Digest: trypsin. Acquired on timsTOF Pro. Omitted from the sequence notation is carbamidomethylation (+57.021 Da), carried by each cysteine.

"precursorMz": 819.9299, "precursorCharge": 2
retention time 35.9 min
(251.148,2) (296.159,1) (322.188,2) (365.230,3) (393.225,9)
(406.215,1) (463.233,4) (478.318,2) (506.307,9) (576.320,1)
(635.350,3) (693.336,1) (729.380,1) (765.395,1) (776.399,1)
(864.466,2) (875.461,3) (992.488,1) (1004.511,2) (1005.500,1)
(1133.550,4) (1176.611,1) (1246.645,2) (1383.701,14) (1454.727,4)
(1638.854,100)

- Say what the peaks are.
  - y4, 406.215
- y5, 463.233
- y6, 576.320
- y8, 776.399
- y9, 875.461
- y10, 1004.511
- y11, 1133.550
- y12, 1246.645
- y13, 1383.701
- y14, 1454.727
- b4, 393.225
- b5, 506.307
- b6, 635.350
- b9, 992.488
- b11, 1176.611
- a4, 365.230
- parent, 1638.854
- int(LAH), 322.188

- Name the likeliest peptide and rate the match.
  ALAHIEEVEALGGMAK (confident)

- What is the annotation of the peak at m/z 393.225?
  That's b4 at m/z 393.225, in other words the first 4 residues (ALAH), charge 1+.

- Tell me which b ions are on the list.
  b4, b5, b6, b9 and b11.